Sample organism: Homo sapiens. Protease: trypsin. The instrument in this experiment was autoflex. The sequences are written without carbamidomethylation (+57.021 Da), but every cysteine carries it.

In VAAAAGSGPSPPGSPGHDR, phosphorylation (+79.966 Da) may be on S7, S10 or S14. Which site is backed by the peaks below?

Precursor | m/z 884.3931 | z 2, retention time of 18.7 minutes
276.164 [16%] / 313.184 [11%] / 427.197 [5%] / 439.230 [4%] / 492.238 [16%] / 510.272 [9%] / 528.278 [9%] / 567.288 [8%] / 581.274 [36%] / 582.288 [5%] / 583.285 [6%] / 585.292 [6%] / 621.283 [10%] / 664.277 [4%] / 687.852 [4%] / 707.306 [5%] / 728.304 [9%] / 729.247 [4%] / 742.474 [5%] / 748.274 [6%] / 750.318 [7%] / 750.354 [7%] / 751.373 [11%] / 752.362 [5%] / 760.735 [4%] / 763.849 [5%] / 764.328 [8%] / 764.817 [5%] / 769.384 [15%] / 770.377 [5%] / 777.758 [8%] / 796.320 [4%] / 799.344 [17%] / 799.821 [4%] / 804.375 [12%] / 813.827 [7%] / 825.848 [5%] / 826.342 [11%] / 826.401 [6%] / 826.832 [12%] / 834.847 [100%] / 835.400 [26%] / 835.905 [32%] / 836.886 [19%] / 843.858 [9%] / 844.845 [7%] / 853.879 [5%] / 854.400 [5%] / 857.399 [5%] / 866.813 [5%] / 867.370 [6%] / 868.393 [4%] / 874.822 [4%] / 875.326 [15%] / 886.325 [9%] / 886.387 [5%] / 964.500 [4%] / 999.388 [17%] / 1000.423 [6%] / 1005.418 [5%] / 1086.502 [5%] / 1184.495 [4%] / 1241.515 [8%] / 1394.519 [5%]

S14 carries the modification: VAAAAGSGPSPPGS[Phospho]PGHDR. The assignment to S14 agrees with y(6) at 748.274, b(10) at 769.384 and y(9) at 999.388, while the assignment to S10 does not. Checked against b(7) at 528.278, b(10) at 769.384 and y(9) at 999.388: S14 fits, no fit for S7.

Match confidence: 0.99
Explained peaks:
  427.197 y(3)
  581.274 y(5)
  748.274 y(6)
  999.388 y(9)
  664.277 y(13)^2
  728.304 y(15)^2
  799.344 y(17)^2
  834.847 y(18)^2
  313.184 b(4)
  528.278 b(7)
  585.292 b(8)
  769.384 b(10)
  707.306 y(7)-H3PO4
  804.375 y(8)-H3PO4
  750.354 y(17)-H3PO4^2
  825.848 y(18)-H2O^2
  826.342 y(18)-NH3^2
  510.272 b(7)-H2O
  567.288 b(8)-H2O
  751.373 b(10)-H2O
  835.400 precursor-H3PO4^2
  835.905 precursor-H3PO4^2 iso1